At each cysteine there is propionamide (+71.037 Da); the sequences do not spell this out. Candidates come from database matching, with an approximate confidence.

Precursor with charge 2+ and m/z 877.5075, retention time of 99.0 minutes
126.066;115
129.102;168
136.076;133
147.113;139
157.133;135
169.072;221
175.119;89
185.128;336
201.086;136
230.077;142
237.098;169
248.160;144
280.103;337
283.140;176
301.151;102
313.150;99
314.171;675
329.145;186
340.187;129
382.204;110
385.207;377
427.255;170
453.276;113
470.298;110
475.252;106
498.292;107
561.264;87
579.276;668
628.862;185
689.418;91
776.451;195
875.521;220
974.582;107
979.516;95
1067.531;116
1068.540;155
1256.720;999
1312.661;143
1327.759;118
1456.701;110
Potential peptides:
1. LAELAPGQVVSGTVTAIK, probability 0.99
PTMs: none | Formula: C78H136N20O25 | Calculated mass: 1752.9985 Da | Error: +1.1 ppm | Intensity explained: 55% | Protein match: S1 motif domain-containing protein (PANT1444_LOCUS93, A0A7S0DUL3) | Location: 230-247
Assigned peaks: 129.102 y1-H2O, 147.113 y1, 157.133 a2, 185.128 b2, 201.086 int AE, 283.140 int PGQ, 314.171 b3, 385.207 int AELA, 427.255 b4, 470.298 a5, 498.292 b5, 628.862 y13++, 689.418 y7, 776.451 y8, 875.521 y9, 974.582 y10, 1256.720 y13, 1327.759 y14

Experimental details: The study isolates and characterises a virophage (PgVV-14T) that co-infects the alga Phaeocystis globosa together with the giant virus PgV-14T. Proteomics was done on purified viral particles, a virophage-only lysate, and infected versus control cells at early, middle and late infection (4, 6 and 8 h). Sample conditions: method: Q Exactive HF. Proteolysis: trypsin. Spectra were acquired by HCD fragmentation.